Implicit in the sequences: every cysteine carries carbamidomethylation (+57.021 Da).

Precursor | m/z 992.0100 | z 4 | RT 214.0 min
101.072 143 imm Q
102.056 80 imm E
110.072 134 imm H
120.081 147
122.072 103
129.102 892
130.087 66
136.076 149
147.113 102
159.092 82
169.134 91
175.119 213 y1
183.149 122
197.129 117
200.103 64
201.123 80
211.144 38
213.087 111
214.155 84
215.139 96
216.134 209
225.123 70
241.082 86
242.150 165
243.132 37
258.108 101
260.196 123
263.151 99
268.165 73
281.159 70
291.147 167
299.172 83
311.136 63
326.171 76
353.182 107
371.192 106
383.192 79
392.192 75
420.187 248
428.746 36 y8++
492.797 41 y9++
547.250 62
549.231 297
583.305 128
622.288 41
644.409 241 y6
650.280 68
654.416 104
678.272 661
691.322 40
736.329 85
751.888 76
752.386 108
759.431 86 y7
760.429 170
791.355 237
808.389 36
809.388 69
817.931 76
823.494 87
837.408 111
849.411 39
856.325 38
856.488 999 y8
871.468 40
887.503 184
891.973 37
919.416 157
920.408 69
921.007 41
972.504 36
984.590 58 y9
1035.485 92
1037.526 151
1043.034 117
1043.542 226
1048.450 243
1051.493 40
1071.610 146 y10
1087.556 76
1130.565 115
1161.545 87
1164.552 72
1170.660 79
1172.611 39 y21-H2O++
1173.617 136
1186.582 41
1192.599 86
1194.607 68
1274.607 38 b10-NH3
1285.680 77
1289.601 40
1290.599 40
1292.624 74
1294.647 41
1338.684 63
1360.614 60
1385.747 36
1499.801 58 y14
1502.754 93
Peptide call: (ac)-LHEEEIQELQAQIQEQHVQIDVDVSKPDLTAALR
Reliability: 0.60
Observed mass: 3964.011 Da

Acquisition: The sample was prepared from Homo sapiens. Conditions of this sample: material: peripheral blood mononuclear cells; treatment: inflammatory stimulation plus dexamethasone; extract: nuclear proteins; method: Q Exactive LC-MS/MS. Protease: trypsin. Fragmentation | HCD.